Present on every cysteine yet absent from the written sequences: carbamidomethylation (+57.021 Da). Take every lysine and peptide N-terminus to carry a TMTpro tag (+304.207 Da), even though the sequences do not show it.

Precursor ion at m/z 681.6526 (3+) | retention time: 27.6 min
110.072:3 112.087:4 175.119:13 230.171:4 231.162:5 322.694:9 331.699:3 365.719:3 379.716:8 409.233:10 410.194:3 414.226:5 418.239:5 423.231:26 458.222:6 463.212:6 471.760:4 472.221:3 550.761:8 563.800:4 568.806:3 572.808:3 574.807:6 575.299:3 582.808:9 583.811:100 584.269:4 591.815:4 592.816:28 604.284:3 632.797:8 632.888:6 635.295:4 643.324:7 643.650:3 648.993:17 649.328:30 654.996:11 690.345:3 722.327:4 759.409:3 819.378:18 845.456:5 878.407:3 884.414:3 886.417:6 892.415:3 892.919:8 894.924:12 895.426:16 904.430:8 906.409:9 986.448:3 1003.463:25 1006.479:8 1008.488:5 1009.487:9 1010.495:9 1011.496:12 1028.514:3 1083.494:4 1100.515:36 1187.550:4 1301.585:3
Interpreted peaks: 175.119 y1; 635.295 y5; 722.327 y6; 819.378 y7; 410.194 y7++; 906.409 y8; 1003.463 y9; 1100.515 y10; 550.761 y10++; 1187.550 y11; 1301.585 y12; 231.162 b1++; 472.221 b5++; 986.448 y9-NH3; 1083.494 y10-NH3; 322.694 b3-H3PO4++; 379.716 b4-H3PO4++; 845.456 b5-H3PO4; 423.231 b5-H3PO4++; 463.212 b5-H2O++; 471.760 b6-H3PO4++; 563.800 b8-H3PO4++; 648.993 prec-H3PO4+++; 112.087 Imm-R-NH3; 649.328 prec-H3PO4+++ 13C
ID: RNS[+79.9663]NSPPSPSSMNQR (0.90) or RNSNS[+79.9663]PPSPSSMNQR (0.10)
The site of the modification is ambiguous.
Elemental formula: C72[13C]7H133N26[15N]2O31PS; Intensity explained: 42%; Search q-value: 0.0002

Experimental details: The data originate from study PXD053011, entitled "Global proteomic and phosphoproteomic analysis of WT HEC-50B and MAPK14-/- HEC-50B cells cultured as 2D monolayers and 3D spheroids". Sample from Homo sapiens. The study asks how 3D spheroid culture, which mimics malignant peritoneal effusion, changes the proteome and phosphoproteome of high grade endometrial carcinoma cells, and whether the kinase MAPK14 (p38a) is needed for these changes. Wild type and MAPK14 knockout HEC-50B cells were grown as 2D monolayers or 3D spheroids for 12 days in biological triplicate, then TMTpro 16plex labelled and pooled. These runs are the phosphopeptide-enriched fractions of the pooled plex. Experimental condition: strain: HEC-50B; material: cells; time: 12 days culture; extract: phosphopeptides (Fe-NTA enrichment); mixed conditions: wild type and MAPK14 knockout, 2D monolayer and 3D spheroid; fraction: 3. Digestion enzyme: trypsin. Instrument: Orbitrap Exploris 480, HCD.